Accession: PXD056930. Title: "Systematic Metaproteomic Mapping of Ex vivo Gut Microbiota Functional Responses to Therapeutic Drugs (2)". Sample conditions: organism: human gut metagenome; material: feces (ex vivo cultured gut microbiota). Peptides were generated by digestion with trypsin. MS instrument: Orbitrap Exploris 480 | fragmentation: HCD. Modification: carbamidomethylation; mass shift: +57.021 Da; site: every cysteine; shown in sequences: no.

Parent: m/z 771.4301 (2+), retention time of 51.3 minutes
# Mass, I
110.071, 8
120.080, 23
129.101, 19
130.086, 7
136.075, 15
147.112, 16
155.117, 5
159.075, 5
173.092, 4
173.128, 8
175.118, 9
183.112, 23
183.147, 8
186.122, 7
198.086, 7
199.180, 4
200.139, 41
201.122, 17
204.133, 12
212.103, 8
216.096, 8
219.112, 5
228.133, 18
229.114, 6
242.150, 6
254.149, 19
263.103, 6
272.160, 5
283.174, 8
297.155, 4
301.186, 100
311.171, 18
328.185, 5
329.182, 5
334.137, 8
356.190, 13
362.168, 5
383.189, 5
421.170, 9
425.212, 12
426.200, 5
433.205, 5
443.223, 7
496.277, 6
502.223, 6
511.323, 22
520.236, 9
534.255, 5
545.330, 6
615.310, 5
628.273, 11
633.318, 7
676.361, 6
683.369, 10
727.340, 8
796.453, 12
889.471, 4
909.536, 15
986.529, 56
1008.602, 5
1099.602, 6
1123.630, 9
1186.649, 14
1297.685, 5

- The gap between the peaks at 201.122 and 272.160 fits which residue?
  Observed difference: 71.038. Matching residue: alanine (A). Residue mass: 71.037.

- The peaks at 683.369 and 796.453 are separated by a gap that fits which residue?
  The gap equals 113.084 and corresponds to leucine or isoleucine (L/I), which has a residue mass of 113.084.

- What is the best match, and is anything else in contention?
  {"ISAFDVILGDPIPGK": "99%"}

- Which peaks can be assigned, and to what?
  147.112 is y1, 204.133 is y2, 301.186 is y3, 511.323 is y5, 683.369 is y7, 796.453 is y8, 909.536 is y9, 1008.602 is y10, 1123.630 is y11, 201.122 is b2, 272.160 is b3, 534.255 is b5, 633.318 is b6, 129.101 is y1-H2O, 130.086 is y1-NH3, 186.122 is y2-H2O, 283.174 is y3-H2O, 183.112 is b2-H2O, 254.149 is b3-H2O, 615.310 is b6-H2O, 173.128 is a2, 159.075 is int SA, 219.112 is int AF, 263.103 is int FD, 328.185 is int DVI, 334.137 is int AFD, 362.168 is int FDV, 383.189 is int LGDP, 421.170 is int SAFD, 433.205 is int AFDV, 120.080 is Imm-F
Probable second peptide in the scan: NLQSLPNVMADVLK (2+), giving 228.133 is b2, 356.190 is b3, 443.223 is b4, 545.330 is y5, 889.471 is y8, 986.529 is y9, 1186.649 is y11